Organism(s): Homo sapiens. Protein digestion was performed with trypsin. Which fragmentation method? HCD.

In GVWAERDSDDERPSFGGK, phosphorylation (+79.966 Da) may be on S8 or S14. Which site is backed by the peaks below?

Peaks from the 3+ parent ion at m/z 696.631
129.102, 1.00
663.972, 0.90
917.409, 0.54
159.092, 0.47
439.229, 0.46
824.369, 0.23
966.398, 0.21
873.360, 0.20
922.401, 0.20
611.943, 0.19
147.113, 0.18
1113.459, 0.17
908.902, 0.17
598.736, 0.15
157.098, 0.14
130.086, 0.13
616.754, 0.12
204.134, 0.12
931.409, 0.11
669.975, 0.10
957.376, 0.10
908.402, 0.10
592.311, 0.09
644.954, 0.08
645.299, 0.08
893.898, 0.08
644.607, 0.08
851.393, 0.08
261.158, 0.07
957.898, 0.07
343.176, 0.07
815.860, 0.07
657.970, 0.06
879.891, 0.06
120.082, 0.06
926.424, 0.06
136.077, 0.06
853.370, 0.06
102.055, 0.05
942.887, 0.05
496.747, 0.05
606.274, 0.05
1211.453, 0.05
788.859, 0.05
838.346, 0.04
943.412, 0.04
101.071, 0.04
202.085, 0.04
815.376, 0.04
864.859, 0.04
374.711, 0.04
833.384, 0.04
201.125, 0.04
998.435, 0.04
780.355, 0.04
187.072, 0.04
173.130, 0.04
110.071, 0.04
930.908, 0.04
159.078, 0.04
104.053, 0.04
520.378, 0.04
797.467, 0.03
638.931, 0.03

The site is S8, and the peptide is written GVWAERDS[Phospho]DDERPSFGGK. A modification at S8 accounts for y8^2 at 439.229, y9^2 at 496.747 and y6 at 592.311, whereas one at S14 does not.

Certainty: firm
Peak annotations:
mz,ion
102.055,imm. E
120.082,imm. F
129.102,a2
130.086,y1-17
147.113,y1
157.098,b2
159.092,imm. W
204.134,y2
261.158,y3
343.176,b3
374.711,y7^2
439.229,y8^2
496.747,y9^2
592.311,y6
644.607,y16^3
663.972,precursor-98^3
788.859,y14-98^2
824.369,y15-98^2
864.859,y15-17^2
873.360,y15^2
893.898,b16-98^2
917.409,y16-98^2
922.401,b17-98^2
942.887,b16^2
957.376,y16-18^2
957.898,y16-17^2
966.398,y16^2
998.435,b9-98
1113.459,b10-98
1211.453,b10